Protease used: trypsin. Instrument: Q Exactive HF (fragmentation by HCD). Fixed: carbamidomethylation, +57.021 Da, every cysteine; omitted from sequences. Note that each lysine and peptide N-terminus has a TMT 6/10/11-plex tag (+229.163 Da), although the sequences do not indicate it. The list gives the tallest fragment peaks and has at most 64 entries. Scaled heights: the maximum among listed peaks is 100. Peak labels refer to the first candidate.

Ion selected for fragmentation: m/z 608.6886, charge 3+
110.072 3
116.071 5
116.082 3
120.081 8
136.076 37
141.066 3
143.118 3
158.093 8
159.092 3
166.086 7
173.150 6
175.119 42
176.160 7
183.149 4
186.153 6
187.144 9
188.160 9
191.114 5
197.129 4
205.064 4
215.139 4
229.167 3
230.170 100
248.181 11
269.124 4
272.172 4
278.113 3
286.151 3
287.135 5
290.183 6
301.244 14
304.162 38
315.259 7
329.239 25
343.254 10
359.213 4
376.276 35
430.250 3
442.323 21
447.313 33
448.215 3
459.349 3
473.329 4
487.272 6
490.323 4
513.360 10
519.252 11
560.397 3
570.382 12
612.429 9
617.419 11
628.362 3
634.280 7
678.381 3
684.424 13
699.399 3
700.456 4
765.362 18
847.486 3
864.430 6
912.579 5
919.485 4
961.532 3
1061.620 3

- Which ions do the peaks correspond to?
  376.28: y1+
447.31: y2+
560.40: y3+
617.42: y4+
329.24: b1+
442.32: b2+
570.38: b3+
684.42: b4+
847.49: b5+
961.53: b6+
700.46: y5-CH4SO+
301.24: a1+
519.25: int. LQNY
136.08: immonium Y
230.17: intact tag

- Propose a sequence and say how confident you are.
  VLQNYNVM[+15.9949]GLAK
Conf.: 0.99

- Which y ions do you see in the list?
  y1, y2, y3 and y4.

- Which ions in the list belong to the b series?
  b1, b2, b3, b4, b5 and b6.

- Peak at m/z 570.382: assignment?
  That's b3+ at m/z 570.382, in other words the first 3 residues (VLQ), charge 1+.

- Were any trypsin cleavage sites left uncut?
  None present.